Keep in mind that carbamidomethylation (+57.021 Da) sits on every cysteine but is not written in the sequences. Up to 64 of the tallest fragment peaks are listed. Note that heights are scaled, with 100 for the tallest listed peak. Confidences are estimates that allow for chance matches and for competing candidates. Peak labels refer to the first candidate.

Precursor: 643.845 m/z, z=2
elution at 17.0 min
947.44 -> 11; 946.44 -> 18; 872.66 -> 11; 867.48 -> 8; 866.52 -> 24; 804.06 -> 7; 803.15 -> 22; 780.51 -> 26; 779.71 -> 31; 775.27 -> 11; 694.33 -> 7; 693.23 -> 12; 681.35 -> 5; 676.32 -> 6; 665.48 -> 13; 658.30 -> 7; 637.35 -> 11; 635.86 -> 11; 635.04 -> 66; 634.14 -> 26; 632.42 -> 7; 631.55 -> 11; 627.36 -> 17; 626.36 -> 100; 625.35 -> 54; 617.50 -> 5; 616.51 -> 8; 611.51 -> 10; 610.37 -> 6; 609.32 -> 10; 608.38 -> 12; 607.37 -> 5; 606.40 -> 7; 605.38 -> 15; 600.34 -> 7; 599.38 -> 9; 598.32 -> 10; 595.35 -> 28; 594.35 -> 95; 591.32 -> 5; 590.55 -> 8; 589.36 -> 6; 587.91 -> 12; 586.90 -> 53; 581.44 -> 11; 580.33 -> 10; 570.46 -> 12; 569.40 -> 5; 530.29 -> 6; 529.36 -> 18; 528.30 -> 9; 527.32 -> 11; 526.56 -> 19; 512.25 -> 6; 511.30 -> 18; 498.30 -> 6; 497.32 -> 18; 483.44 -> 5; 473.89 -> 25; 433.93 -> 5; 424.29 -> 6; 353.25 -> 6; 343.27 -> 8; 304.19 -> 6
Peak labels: 497.32: y4; 594.35: y5 +P; 665.48: y6 +A; 779.71: y7 +N; 866.52: y8 +S; 433.93: y8²⁺; 483.44: y9²⁺ +V; 570.46: y11²⁺ +SS; 693.23: b7; 304.19: b3-H2O; 676.32: b7-NH3; 635.04: p-H2O²⁺; 498.30: y4+i; 595.35: y5+i; 694.33: b7+i; 867.48: y8+i
Suggested sequence: FSSVSNAPPPKR, 99%
Mods: none; Elemental formula: C57H91N17O17; Explained intensity: 33%; Bond coverage: 7 of 11; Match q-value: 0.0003; Order not shown by the fragments: P9-R12

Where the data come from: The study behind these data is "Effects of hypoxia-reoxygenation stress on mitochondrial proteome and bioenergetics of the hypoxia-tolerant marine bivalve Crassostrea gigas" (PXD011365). The sample analysed here came from Magallana gigas. Experimental condition: material: gill mitochondria; extract: phosphoprotein-enriched mitochondrial proteins. Proteolysis: trypsin. Fragmented using CID. Low-resolution MS/MS; allow 0.5 m/z on fragment masses.